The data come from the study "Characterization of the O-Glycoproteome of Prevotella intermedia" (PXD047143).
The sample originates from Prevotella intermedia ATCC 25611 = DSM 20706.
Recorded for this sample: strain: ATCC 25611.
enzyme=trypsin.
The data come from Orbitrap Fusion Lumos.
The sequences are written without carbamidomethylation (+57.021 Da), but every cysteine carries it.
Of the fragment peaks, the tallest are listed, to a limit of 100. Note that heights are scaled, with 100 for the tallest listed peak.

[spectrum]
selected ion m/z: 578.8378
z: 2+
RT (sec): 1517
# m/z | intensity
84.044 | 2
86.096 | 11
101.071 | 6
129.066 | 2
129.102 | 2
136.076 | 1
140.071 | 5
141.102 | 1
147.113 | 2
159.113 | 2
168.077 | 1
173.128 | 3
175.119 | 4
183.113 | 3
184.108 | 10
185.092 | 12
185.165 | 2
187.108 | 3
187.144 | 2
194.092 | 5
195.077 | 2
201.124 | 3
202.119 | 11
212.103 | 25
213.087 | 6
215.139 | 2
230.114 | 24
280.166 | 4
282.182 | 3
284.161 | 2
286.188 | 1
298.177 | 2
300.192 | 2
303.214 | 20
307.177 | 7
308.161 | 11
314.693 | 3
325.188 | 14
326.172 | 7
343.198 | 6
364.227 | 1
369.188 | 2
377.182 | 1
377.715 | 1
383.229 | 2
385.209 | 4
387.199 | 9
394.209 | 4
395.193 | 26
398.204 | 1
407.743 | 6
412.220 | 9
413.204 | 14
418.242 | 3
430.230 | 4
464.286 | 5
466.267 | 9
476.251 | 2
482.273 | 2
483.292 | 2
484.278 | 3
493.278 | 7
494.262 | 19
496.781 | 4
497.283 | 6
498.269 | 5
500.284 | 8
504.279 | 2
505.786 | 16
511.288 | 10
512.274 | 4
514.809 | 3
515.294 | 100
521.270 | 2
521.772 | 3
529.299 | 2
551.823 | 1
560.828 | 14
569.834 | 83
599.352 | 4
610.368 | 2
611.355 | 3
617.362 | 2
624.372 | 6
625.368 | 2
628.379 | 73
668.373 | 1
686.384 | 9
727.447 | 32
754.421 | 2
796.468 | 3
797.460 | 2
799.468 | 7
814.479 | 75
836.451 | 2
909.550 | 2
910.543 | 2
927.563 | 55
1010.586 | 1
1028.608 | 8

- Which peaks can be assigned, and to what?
  84.044 Imm-Q-NH3; 86.096 Imm-L/I; 101.071 a1; 129.102 y1-H2O; 147.113 y1; 159.113 internal-SV-CO; 173.128 internal-LS-CO; 183.113 internal-LS-H2O; 187.108 internal-SV; 187.144 internal-TL-CO; 201.124 internal-LS; 202.119 a2; 212.103 b2-H2O; 213.087 b2-NH3; 215.139 internal-TL; 230.114 b2; 282.182 internal-LSV-H2O; 286.188 y2-NH3; 300.192 internal-LSV; 303.214 y2; 314.693 y5++; 325.188 b3-H2O; 326.172 b3-NH3; 343.198 b3; 364.227 y6++; 369.188 internal-PDR; 407.743 y7++; 412.220 b4-H2O; 413.204 b4-NH3; 418.242 y3; 430.230 b4; 464.286 y8++; 482.273 internal-LPDR; 496.781 b9-H2O++; 497.283 y4-H2O; 498.269 y4-NH3; 505.786 b9++; 511.288 b5-H2O; 512.274 b5-NH3; 514.809 y9++; 515.294 y4; 529.299 b5; 569.834 precursor-H2O++; 610.368 y5-H2O; 611.355 y5-NH3; 624.372 b6-H2O; 628.379 y5; 727.447 y6; 796.468 y7-H2O; 797.460 y7-NH3; 814.479 y7; 836.451 b8-H2O; 909.550 y8-H2O; 910.543 y8-NH3; 927.563 y8; 1028.608 y9

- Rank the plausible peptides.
  QTLSVLPDRK
Match probability: 0.99
Next best: -

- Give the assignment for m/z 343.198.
  The peak at m/z 343.198 belongs to b3, i.e. the first 3 residues (QTL), charge 1+.